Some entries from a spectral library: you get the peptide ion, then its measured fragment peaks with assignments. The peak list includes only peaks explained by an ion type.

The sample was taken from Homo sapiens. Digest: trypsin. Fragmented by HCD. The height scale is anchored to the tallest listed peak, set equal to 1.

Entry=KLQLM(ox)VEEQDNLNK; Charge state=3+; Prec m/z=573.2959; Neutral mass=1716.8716
Product m/z	intensity	ion
129.102	0.70	y1-H2O
147.112	0.21	y1
229.118	0.18	int. VE
230.077	0.09	int. DN
242.149	0.10	int. LQ
261.128	0.12	int. LM(ox)
261.155	0.46	y2
315.684	0.66	b5++
357.179	0.09	y6-H2O++
370.245	0.20	b3
374.238	0.21	y3
483.328	0.97	b4
488.283	0.44	y4
566.366	0.59	b5-CH4SO
603.306	0.87	y5
613.338	0.10	b5-NH3
630.364	0.90	b5
665.430	0.09	b6-CH4SO
714.336	0.36	y6-NH3
729.429	0.77	b6
731.358	0.54	y6
842.400	0.25	y7-H2O
858.479	0.37	b7
860.408	1.00	y7
971.440	0.09	y8-H2O
972.447	0.10	y8-H2O 13C
987.520	0.10	b8
989.457	0.38	y8
1088.523	0.09	y9
$$$$
Match probability: 0.99

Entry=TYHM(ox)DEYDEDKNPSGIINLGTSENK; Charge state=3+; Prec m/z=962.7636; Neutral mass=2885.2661
Product m/z	intensity	ion
110.072	0.24	imm. H
129.103	0.44	y1-H2O
237.124	0.21	a2
244.130	0.14	y2-NH3
261.157	0.24	y2
355.199	0.11	int. PSGI
402.179	0.46	b3
477.232	0.17	y4
578.280	0.13	y5
635.302	0.56	y6
665.356	0.39	y13++
770.289	0.14	b12-H2O++
770.789	0.18	b12-NH3++
779.295	0.34	b12++
862.431	0.59	y8
874.728	0.34	y23+++
975.514	0.59	y9
1071.374	0.14	b8
1088.603	0.12	y10
1145.620	0.33	y11
1200.421	0.11	b9
1232.653	0.19	y12
1243.059	0.14	y22++
1312.670	0.11	y13-NH3
1315.444	0.26	b10
1329.706	1.00	y13
1443.746	0.17	y14
$$$$
Match probability: 0.99